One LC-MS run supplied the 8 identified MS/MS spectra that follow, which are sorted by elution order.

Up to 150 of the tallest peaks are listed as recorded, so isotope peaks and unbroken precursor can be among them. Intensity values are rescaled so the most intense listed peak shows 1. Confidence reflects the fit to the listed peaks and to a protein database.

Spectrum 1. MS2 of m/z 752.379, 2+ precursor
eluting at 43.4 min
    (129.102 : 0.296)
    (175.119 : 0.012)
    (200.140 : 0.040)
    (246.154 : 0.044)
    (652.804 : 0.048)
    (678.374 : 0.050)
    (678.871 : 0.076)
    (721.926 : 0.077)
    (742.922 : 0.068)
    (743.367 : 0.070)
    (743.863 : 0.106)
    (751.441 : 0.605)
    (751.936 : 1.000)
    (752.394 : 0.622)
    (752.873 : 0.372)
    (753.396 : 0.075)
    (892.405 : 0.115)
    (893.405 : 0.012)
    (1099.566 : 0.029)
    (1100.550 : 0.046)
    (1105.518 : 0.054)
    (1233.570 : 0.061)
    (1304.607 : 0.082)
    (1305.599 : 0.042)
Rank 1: AKAGANVSQMHYAR
Probability: 0.90
Elemental formula: C63H102N22O19S
Calculated mass: 1502.7412 Da
Bonds covered: 6 of 13
Protein: Phosphomethylpyrimidine synthase (thiC, Q88DA5)
Organism: Pseudomonas putida
Annotated peaks: y1 175.12, y2 246.15, y7 892.41, y9 1105.52, y11 1233.57, y12 1304.61, y12 2+ 652.80, b2 200.14, prec-H2O 2+ 743.37, prec-NH3 2+ 743.86, y7 isotope 893.41, y12 isotope 1305.60

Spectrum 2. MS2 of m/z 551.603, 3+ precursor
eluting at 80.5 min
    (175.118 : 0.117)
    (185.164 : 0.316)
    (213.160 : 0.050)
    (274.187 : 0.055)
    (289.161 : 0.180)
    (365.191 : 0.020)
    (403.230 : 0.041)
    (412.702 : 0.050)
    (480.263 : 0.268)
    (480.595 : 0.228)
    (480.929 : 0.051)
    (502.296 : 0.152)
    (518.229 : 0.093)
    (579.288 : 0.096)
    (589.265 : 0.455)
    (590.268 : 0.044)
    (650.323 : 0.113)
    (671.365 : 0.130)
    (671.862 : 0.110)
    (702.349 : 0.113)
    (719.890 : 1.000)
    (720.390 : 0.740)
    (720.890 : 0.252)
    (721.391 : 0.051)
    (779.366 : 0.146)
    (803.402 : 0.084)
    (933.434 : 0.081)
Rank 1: HAGVVDAEATIANDNR
Probability: 0.99
Elemental formula: C67H109N23O26
Calculated mass: 1651.7914 Da
Bonds covered: 10 of 15
Protein: Glyceraldehyde-3-phosphate dehydrogenase (gapB, Q88KZ0)
Organism: Pseudomonas putida
Annotated peaks: y1 175.12, y2 289.16, y4 518.23, y5 589.27, y6 702.35, y7 803.40, b4 365.19, b6 579.29, b7 650.32, b8 779.37, b10-H2O 933.43, y5 isotope 590.27

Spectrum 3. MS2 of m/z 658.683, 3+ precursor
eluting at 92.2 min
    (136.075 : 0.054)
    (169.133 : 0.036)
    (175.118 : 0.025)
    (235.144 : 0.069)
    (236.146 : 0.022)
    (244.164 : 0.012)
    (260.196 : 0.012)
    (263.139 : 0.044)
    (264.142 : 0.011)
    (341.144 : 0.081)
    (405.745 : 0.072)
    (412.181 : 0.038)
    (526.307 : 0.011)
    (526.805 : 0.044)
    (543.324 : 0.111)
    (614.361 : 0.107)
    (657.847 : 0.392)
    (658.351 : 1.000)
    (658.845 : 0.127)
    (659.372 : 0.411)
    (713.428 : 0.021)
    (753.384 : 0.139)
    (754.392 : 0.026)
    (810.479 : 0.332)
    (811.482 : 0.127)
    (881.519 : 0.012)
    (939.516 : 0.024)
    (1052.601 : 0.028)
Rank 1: VSHTSLQPGGEAPVAPSAIR
Probability: 0.90
Elemental formula: C85H140N26O28
Calculated mass: 1973.0330 Da
Bonds covered: 7 of 19
Protein: NADH-dependent flavin oxidoreductase, Oye family (PP_2486, Q88K07)
Organism: Pseudomonas putida
Annotated peaks: y1 175.12, y5 543.32, y6 614.36, y7 713.43, y8 810.48, y8 2+ 405.75, y9 881.52, b7 753.38, internal PGGE 341.14, internal PGGEA 412.18, b7 isotope 754.39, y8 isotope 811.48

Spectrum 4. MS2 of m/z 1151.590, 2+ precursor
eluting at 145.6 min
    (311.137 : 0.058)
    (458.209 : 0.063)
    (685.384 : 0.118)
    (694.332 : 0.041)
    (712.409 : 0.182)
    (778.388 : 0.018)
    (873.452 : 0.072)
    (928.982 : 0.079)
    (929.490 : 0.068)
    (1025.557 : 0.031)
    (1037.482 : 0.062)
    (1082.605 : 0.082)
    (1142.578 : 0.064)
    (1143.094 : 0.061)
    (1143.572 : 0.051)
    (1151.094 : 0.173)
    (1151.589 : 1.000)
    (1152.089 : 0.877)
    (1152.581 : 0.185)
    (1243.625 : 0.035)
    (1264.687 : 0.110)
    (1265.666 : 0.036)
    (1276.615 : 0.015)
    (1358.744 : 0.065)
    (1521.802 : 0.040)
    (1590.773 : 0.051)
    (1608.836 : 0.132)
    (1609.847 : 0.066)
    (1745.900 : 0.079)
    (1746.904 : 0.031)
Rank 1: FYFVHSYYINAGKPGQVVGR
Probability: 0.90
Elemental formula: C110H156N28O27
Calculated mass: 2301.1695 Da
Bonds covered: 8 of 19
Protein: Imidazole glycerol phosphate synthase subunit HisH (hisH, Q88R44)
Organism: Pseudomonas putida
Annotated peaks: y7 712.41, y11 1082.61, y13 1358.74, y14 1521.80, y15 1608.84, y16 1745.90, y16 2+ 873.45, b2 311.14, b3 458.21, b5 694.33, b13 1590.77, prec-H2O 2+ 1142.58, prec-NH3 2+ 1143.09, prec 2+ 1151.59, prec 2+ isotope 1152.09, prec 2+ 2nd isotope 1152.58, y15 isotope 1609.85, y16 isotope 1746.90
Further peaks fit a co-eluting peptide: AMLEPHVQMPAAPTAAPLEQAK (2+, m/z 1151.09): y6 685.38, b7 778.39, y10 1025.56, b9 1037.48, y13 1264.69, b12 1276.62

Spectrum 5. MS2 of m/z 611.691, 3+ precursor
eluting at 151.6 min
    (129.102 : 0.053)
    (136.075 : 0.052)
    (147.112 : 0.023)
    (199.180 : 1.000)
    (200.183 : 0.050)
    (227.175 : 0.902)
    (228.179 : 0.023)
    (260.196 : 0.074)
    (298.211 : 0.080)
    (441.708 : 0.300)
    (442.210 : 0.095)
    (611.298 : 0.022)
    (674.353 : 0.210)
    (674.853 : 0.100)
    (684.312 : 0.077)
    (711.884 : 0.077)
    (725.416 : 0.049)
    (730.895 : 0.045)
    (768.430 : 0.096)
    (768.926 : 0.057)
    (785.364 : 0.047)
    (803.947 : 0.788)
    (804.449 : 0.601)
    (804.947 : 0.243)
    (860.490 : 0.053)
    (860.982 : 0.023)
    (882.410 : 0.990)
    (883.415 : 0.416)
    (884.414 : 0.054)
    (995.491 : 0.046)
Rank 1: LIALIVRGDHELNEIK
Probability: 0.90
Elemental formula: C82H141N23O24
Calculated mass: 1832.0520 Da
Bonds covered: 6 of 15
Protein: Proline--tRNA ligase (proS, Q88NK2)
Organism: Pseudomonas putida
Annotated peaks: y1 147.11, y2 260.20, y12 2+ 711.88, y13 2+ 768.43, y14 2+ 803.95, y15 2+ 860.49, b2 227.18, b3 298.21, y1-H2O 129.10, a2 199.18, a2 isotope 200.18, b2 isotope 228.18, y13 2+ isotope 768.93, y14 2+ isotope 804.45, y14 2+ 2nd isotope 804.95
Further peaks fit a co-eluting peptide: LLIPTTYMNR (2+, m/z 611.34): y5 684.31, y6 785.36, y7 882.41, y8 995.49

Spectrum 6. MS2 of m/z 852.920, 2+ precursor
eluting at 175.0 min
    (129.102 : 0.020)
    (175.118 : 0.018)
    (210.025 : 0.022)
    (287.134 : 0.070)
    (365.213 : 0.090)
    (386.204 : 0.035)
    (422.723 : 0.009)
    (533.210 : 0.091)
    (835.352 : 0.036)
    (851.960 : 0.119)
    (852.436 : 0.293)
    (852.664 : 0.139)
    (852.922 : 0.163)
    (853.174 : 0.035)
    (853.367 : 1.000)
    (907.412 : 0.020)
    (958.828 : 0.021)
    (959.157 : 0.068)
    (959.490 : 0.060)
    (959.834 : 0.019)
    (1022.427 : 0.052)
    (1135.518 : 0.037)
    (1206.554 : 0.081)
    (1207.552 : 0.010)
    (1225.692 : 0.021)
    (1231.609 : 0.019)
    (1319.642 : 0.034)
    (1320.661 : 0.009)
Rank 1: SAQVIAIDAMGGDFGPR
Probability: 0.90
Elemental formula: C73H117N21O24S
Calculated mass: 1703.8301 Da
Bonds covered: 7 of 16
Protein: Phosphate acyltransferase (plsX, Q88LL8)
Organism: Pseudomonas putida
Annotated peaks: y1 175.12, y9 907.41, y10 1022.43, y11 1135.52, y12 1206.55, y13 1319.64, b3 287.13, b4 386.20, prec 2+ 852.92, y12 isotope 1207.55

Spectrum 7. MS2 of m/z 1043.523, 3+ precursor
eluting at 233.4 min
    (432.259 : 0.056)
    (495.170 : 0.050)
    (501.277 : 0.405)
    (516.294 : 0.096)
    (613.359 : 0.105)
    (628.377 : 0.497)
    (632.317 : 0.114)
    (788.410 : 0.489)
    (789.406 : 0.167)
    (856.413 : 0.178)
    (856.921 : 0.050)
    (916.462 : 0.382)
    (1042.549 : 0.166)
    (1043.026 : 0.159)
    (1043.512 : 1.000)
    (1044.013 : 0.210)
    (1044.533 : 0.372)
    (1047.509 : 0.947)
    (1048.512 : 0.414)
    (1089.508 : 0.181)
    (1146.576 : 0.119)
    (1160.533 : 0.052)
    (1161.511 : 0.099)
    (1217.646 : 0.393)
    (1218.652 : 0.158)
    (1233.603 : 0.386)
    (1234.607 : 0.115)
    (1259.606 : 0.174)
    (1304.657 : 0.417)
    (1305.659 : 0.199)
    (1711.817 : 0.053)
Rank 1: TALTLREFDGLSYEDIASVMQC(cam)PVGTVR
Probability: 0.90
Elemental formula: C135H218N36O45S2
Calculated mass: 3127.5318 Da
Bonds covered: 10 of 27
Protein: RNA polymerase sigma factor (rpoE, Q88MZ1)
Organism: Pseudomonas putida
Annotated peaks: y4 432.26, y6 628.38, y7 788.41, y8 916.46, y9 1047.51, y10 1146.58, y11 1233.60, y12 1304.66, b11 1217.65, b15 1711.82, b15 2+ 856.41, prec 3+ 1043.51, internal SYED 495.17, b15 2+ isotope 856.92, y9 isotope 1048.51, b11 isotope 1218.65, y11 isotope 1234.61, y12 isotope 1305.66

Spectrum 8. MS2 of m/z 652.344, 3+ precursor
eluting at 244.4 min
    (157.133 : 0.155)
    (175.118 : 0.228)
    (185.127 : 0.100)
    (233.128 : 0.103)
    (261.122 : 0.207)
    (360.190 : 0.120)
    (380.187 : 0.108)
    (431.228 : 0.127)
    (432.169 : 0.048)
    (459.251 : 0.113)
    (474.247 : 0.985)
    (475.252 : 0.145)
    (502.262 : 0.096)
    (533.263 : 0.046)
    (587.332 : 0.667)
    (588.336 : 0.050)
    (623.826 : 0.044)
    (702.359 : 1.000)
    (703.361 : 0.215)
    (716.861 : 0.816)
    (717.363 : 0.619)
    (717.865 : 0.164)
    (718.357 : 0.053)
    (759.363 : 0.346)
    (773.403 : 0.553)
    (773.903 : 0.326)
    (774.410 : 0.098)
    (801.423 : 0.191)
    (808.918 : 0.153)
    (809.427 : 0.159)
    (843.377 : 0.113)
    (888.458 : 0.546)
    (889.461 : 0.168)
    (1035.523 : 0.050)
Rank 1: IAPYVAASFFSVDLPAMR
Probability: 0.90
Elemental formula: C92H139N21O24S
Calculated mass: 1954.0023 Da
Bonds covered: 8 of 17
Protein: Cell division protein FtsQ (ftsQ, Q88N73)
Organism: Pseudomonas putida
Annotated peaks: y1 175.12, y4 474.25, y5 587.33, y6 702.36, y7 801.42, y8 888.46, y9 1035.52, b2 185.13, a2 157.13, internal PY-CO 233.13, internal PY 261.12, internal PYV 360.19, internal APYV 431.23, internal PYVAA 502.26, y4 isotope 475.25, y5 isotope 588.34, y6 isotope 703.36, y8 isotope 889.46

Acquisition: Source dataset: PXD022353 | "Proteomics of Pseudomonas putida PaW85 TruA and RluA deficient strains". Material from Pseudomonas putida KT2440 was analysed. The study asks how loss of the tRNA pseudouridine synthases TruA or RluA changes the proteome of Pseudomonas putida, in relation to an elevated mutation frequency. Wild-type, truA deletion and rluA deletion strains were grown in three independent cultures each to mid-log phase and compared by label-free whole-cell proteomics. Digestion of the proteins employed trypsin. Spectra from LTQ Orbitrap XL.